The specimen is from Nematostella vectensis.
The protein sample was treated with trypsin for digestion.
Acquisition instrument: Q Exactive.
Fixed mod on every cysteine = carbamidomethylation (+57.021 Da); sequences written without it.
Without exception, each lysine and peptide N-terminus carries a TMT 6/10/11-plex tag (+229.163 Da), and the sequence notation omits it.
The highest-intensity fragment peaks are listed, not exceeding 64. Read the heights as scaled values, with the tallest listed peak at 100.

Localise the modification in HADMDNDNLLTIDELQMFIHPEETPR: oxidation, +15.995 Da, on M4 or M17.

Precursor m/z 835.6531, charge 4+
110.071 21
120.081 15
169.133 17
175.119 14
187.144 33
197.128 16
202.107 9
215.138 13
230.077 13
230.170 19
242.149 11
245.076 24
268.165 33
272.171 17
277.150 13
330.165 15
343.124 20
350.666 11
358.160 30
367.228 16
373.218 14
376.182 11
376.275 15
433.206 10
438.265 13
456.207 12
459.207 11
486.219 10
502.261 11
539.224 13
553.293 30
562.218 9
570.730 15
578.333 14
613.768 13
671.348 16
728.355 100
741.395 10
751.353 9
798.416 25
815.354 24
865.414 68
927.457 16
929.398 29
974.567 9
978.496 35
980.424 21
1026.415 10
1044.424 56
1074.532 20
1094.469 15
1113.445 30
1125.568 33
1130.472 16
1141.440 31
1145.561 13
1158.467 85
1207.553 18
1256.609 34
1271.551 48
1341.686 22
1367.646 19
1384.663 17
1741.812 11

Site: M4. Peptide: HADM[Oxidation]DNDNLLTIDELQMFIHPEETPR. Placement on M4 fits b(7) at 1044.424, b(8) at 1158.467 and b(9) at 1271.551; placement on M17 does not.

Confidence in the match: secure
Ion assignments: imm(H) = 110.07; imm(F) = 120.08; y(1) = 175.12; int(LT-CO) = 187.14; int(LT-H2O) = 197.13; int(LT) = 215.14; int(DN) = 230.08; intact tag = 230.17; int(LQ) = 242.15; int(DE) = 245.08; y(2) = 272.17; b(3)++ = 277.15; int(TID) = 330.17; b(4)++ = 350.67; int(IDE) = 358.16; b(1) = 367.23; y(3) = 373.22; b(2) = 438.27; int(TIDE) = 459.21; int(DELQ) = 486.22; y(4) = 502.26; b(3) = 553.29; b(8)-H2O++ = 570.73; y(6) = 728.36; b(5)-CH4SO = 751.35; b(5) = 815.35; y(7) = 865.41; b(6) = 929.40; y(8) = 978.50; b(7)-CH4SO = 980.42; b(7)-H2O = 1026.42; b(7) = 1044.42; b(8)-CH4SO = 1094.47; y(9) = 1125.57; a(8) = 1130.47; b(8)-NH3 = 1141.44; b(8) = 1158.47; b(9)-CH4SO = 1207.55; y(10) = 1256.61; b(9) = 1271.55; y(11)-NH3 = 1367.65; y(14) = 1741.81